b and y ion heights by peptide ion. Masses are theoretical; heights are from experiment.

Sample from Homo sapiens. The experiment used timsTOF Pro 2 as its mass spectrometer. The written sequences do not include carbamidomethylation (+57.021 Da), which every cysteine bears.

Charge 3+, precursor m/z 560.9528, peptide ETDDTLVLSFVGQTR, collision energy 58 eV
• 175.1190   353 <y1+>
• 231.0975   266 <b2+>
• 276.1666   420 <y2+>
• 404.2252   179 <y3+>
• 461.1514   430 <b4+>
• 461.2467   1000 <y4+>
• 560.3151   319 <y5+>
• 560.3297   459 <y10++>
• 562.1991   570 <b5+>
• 675.2832   237 <b6+>
• 707.3835   333 <y6+>
• 774.3516   208 <b7+>
• 776.4043   97 <y14++>
• 794.4155   556 <y7+>
• 907.4996   126 <y8+>
• 1006.5680   97 <y9+>

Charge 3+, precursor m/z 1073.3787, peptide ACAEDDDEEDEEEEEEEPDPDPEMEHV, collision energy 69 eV
• 232.0750   168 <b2+>
• 255.1452   252 <y2+>
• 303.1122   117 <b3+>
• 371.1654   164 <y6++>
• 384.1878   141 <y3+>
• 432.1548   191 <b4+>
• 477.2053   328 <y8++>
• 515.2283   271 <y4+>
• 534.7188   146 <y9++>
• 547.1817   145 <b5+>
• 583.2451   846 <y10++>
• 644.2708   102 <y5+>
• 647.7664   150 <y11++>
• 662.2086   162 <b6+>
• 741.3236   1000 <y6+>
• 777.2356   117 <b7+>
• 841.3303   61 <y14++>
• 856.3505   78 <y7+>
• 905.8516   86 <y15++>
• 906.2782   84 <b8+>
• 953.4033   443 <y8+>
• 1035.3208   125 <b9+>
• 1068.4303   176 <y9+>
• 1150.3477   115 <b10+>
• 1165.4830   383 <y10+>
• 1279.3903   115 <b11+>
• 1294.5256   152 <y11+>
• 1336.4772   47 <y22++>
• 1408.4329   205 <b12+>
• 1423.5682   94 <y12+>
• 1537.4755   80 <b13+>
• 1552.6108   18 <y13+>
• 1666.5181   86 <b14+>
• 1681.6534   88 <y14+>
• 1795.5607   76 <b15+>
• 1924.6033   21 <b16+>

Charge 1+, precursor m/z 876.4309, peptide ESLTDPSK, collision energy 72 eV
• 217.0819   105 <b2+>
• 234.1448   245 <y2+>
• 330.1660   97 <b3+>
• 331.1976   1000 <y3+>
• 431.2137   38 <b4+>
• 446.2245   135 <y4+>
• 546.2406   257 <b5+>
• 547.2722   350 <y5+>
• 643.2933   38 <b6+>
• 660.3563   249 <y6+>
• 730.3254   388 <b7+>
• 747.3883   186 <y7+>

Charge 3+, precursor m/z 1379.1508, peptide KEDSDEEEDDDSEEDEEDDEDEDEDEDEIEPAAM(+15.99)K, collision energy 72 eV
• 288.1190   42 <b5++>
• 294.1482   188 <y2+>
• 365.1853   175 <y3+>
• 373.1718   117 <b3+>
• 436.2224   127 <y4+>
• 460.2038   134 <b4+>
• 533.2752   1000 <y5+>
• 575.2308   171 <b5+>
• 662.3178   298 <y6+>
• 697.7393   57 <b12++>
• 704.2733   98 <b6+>
• 775.4019   98 <y7+>
• 833.3159   113 <b7+>
• 884.2954   118 <b15++>
• 904.4445   176 <y8+>
• 962.3585   170 <b8+>
• 1013.3380   75 <b17++>
• 1019.4714   91 <y9+>
• 1055.8918   51 <y18++>
• 1077.3855   51 <b9+>
• 1148.5140   14 <y10+>
• 1192.4124   81 <b10+>
• 1192.8862   55 <b20++>
• 1242.4480   71 <y21++>
• 1263.5409   36 <y11+>
• 1307.4393   64 <b11+>
• 1371.4905   41 <y23++>
• 1372.4344   69 <b23++>
• 1392.5835   55 <y12+>
• 1394.4714   60 <b12+>
• 1415.0066   51 <y24++>
• 1436.9558   77 <b24++>
• 1494.4692   58 <b25++>
• 1507.6105   39 <y13+>
• 1523.5139   58 <b13+>
• 1530.0334   105 <y26++>
• 1616.5040   78 <b27++>
• 1636.6531   14 <y14+>
• 1652.5565   63 <b14+>
• 1681.0253   30 <b28++>
• 1737.5674   31 <b29++>
• 1751.6801   32 <y15+>
• 1767.5835   67 <b15+>
• 1802.0886   37 <b30++>
• 1850.6150   13 <b31++>
• 1880.7225   13 <y16+>
• 1886.1335   69 <b32++>
• 1896.6261   55 <b16+>
• 1995.1698   41 <b34++>

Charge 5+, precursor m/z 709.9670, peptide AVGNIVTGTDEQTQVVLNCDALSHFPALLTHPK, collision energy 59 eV
• 228.1343   471 <b3+>
• 244.1656   769 <y2+>
• 298.1818   471 <y5++>
• 342.1772   558 <b4+>
• 381.2245   481 <y3+>
• 455.2613   1000 <b5+>
• 482.2722   471 <y4+>
• 554.3297   558 <b6+>
• 595.3562   442 <y5+>
• 708.4403   260 <y6+>
• 716.4090   635 <y13++>
• 779.4774   510 <y7+>
• 813.4465   423 <b9+>
• 853.9378   615 <y15++>
• 876.5302   577 <y8+>
• 910.9592   904 <y16++>
• 967.5013   365 <y17++>
• 1017.0355   779 <y18++>
• 1023.5986   115 <y9+>
• 1057.5160   87 <b11+>
• 1160.6575   269 <y10+>
• 1247.6896   356 <y11+>
• 1612.8177   711 <b16+>
• 1820.9113   173 <y16+>
• 1933.9952   183 <y17+>

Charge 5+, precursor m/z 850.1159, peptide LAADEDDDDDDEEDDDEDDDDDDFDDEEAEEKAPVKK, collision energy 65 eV
• 185.1284   147 <b2+>
• 256.1656   84 <b3+>
• 275.2078   349 <y2+>
• 371.1925   197 <b4+>
• 374.2762   117 <y3+>
• 471.3289   1000 <y4+>
• 500.2351   144 <b5+>
• 500.2953   182 <y9++>
• 542.3661   323 <y5+>
• 564.8166   150 <y10++>
• 615.2620   69 <b6+>
• 629.3379   116 <y11++>
• 670.4610   134 <y6+>
• 686.8514   295 <y12++>
• 730.2890   123 <b7+>
• 744.3648   630 <y13++>
• 799.5036   155 <y7+>
• 817.8990   540 <y14++>
• 845.3159   265 <b8+>
• 875.4125   191 <y15++>
• 928.5462   189 <y8+>
• 932.9260   514 <y16++>
• 960.3429   250 <b9+>
• 990.4395   290 <y17++>
• 999.5833   95 <y9+>
• 1047.9529   134 <y18++>
• 1075.3699   281 <b10+>
• 1105.4664   83 <y19++>
• 1128.6259   220 <y10+>
• 1162.9799   283 <y20++>
• 1190.3967   147 <b11+>
• 1227.5012   117 <y21++>
• 1257.6685   77 <y11+>
• 1285.0146   14 <y22++>
• 1319.4393   131 <b12+>
• 1342.5281   87 <y23++>
• 1372.6954   135 <y12+>
• 1400.0416   92 <y24++>
• 1448.4819   32 <b13+>
• 1464.5629   69 <y25++>
• 1487.7224   78 <y13+>
• 1563.5089   51 <b14+>
• 1634.7908   90 <y14+>
• 1678.5359   50 <b15+>
• 1749.8177   35 <y15+>
• 1793.5627   30 <b16+>
• 1938.6863   36 <y33++>
• 1979.8716   33 <y17+>

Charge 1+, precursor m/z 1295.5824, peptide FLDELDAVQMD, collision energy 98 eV
• 261.1598   454 <b2+>
• 265.0853   90 <y2+>
• 376.1867   1000 <b3+>
• 393.1439   83 <y3+>
• 492.2122   17 <y4+>
• 505.2293   375 <b4+>
• 563.2494   91 <y5+>
• 618.3134   99 <b5+>
• 678.2763   49 <y6+>
• 733.3403   181 <b6+>
• 791.3604   93 <y7+>
• 804.3774   144 <b7+>
• 903.4458   76 <b8+>
• 1031.5044   56 <b9+>
• 1162.5449   119 <b10+>

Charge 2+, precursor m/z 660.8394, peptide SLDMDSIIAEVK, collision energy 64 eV
• 201.1234   586 <b2+>
• 246.1812   400 <y2+>
• 316.1503   1000 <b3+>
• 375.2238   233 <y3+>
• 446.2609   964 <y4+>
• 447.1908   165 <b4+>
• 559.3450   515 <y5+>
• 562.2177   273 <b5+>
• 649.2498   19 <b6+>
• 672.4291   175 <y6+>
• 759.4611   314 <y7+>
• 762.3338   63 <b7+>
• 874.4880   486 <y8+>
• 875.4179   32 <b8+>
• 1005.5285   276 <y9+>
• 1120.5554   392 <y10+>
• 1233.6395   15 <y11+>